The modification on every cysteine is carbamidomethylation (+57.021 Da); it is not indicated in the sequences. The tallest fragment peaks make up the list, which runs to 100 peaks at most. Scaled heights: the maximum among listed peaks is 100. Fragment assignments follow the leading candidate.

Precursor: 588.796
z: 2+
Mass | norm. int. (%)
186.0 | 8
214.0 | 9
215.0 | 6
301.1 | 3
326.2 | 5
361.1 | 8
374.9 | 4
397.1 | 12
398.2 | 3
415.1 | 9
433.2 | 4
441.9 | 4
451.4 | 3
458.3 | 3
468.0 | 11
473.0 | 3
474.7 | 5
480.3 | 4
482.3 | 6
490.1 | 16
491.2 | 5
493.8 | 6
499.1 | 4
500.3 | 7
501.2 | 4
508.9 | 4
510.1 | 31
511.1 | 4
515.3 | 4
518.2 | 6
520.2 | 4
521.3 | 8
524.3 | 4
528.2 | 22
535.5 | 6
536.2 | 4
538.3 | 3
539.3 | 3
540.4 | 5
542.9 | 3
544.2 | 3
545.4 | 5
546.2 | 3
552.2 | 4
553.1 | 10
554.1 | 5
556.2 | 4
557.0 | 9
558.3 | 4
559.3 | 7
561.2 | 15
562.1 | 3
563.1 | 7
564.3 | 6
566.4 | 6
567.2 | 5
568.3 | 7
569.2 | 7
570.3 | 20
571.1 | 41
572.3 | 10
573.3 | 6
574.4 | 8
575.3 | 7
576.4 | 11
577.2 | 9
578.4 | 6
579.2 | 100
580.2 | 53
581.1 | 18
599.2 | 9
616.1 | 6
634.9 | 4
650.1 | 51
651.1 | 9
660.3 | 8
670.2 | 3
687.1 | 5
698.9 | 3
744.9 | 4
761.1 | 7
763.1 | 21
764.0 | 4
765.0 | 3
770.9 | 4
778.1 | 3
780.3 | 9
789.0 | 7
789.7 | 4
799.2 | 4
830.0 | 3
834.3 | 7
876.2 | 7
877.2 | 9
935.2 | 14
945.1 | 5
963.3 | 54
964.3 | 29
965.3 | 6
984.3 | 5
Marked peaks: 361.1 [y3 +SVR]; 490.1 [y4 +E]; 561.2 [y5 +A]; 660.3 [y6 +V]; 963.3 [y9 +SSE]; 214.0 [b2 +NV]; 301.1 [b3 +S]; 616.1 [b6 +SEV]; 687.1 [b7 +A]; 544.2 [y5-NH3]; 499.1 [b5-H2O]; 599.2 [b6-NH3]; 670.2 [b7-NH3]; 984.3 [b10-H2O]; 186.0 [a2]; 491.2 [y4 13C]; 562.1 [y5 13C]; 964.3 [y9 13C]
Candidate sequences:
* NVSSEVAESVR, 0.99
Modifications: none
Source protein: Cytosolic triosephosphate isomerase (KP509_34G073300, A0A8T2QML5)
Position in protein: 196-206
Organism: Ceratopteris richardii
Precursor neutral mass: 1175.577 Da
Cleavage: one end was not made by the enzyme

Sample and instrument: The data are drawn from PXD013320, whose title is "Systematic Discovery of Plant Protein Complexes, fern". In terms of species, the sample is from Ceratopteris richardii. Sample conditions: run type: fraction series; material: frond extract; extract: native extract, size exclusion chromatography. Cleavage enzyme: trypsin. Source instrument: Orbitrap Fusion. Fragment m/z values are accurate only to about 0.5.